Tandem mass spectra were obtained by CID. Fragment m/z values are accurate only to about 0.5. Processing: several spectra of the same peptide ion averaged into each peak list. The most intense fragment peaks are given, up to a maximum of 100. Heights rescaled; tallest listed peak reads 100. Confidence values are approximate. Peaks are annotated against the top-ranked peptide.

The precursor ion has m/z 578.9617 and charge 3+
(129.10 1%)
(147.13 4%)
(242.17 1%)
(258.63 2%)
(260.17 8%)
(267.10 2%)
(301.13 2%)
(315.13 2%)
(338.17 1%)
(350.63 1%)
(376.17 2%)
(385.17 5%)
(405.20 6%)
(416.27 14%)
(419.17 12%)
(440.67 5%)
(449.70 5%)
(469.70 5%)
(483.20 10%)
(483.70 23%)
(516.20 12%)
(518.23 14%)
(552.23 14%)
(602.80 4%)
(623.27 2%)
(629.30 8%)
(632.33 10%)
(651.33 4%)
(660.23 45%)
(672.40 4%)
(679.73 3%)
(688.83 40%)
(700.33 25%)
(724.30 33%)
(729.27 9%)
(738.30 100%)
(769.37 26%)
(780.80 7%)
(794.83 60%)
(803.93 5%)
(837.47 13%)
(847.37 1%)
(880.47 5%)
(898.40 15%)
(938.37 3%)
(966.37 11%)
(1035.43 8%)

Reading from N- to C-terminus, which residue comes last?
Lysine, K.

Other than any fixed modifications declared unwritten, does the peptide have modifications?
Yes, report carbamidomethylation on C3.

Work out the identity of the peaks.
147.13  y1
242.17  y2-H2O
260.17  y2
315.13  b5^2
376.17  y7-H2O^2
385.17  y7^2
416.27  y4
419.17  b7^2
449.70  y8^2
483.70  b8^2
516.20  b4
518.23  y9^2
552.23  b9^2
602.80  b10^2
629.30  b5
632.33  y6
651.33  b11-H2O^2
660.23  b11^2
672.40  a6
679.73  b12-H2O^2
688.83  b12^2
700.33  b6
729.27  b13-H2O^2
738.30  b13^2
769.37  y7
794.83  b14^2
837.47  b7
880.47  y8-H2O
898.40  y8
966.37  b8
1035.43  y9

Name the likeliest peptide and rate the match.
RAC(cam)QIAHEHTDGVIK
Chance of being right: 0.99

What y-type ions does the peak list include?
y1, y2, y4, y6, y7, y8 and y9.

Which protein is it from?
Cytochrome P450 4A2 (Cyp4a2, P20816), residues 248 to 262; the same sequence is also encoded elsewhere (other genes: 1).

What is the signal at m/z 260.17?
It is y2 at m/z 260.17: the last 2 residues (IK), charge 1+.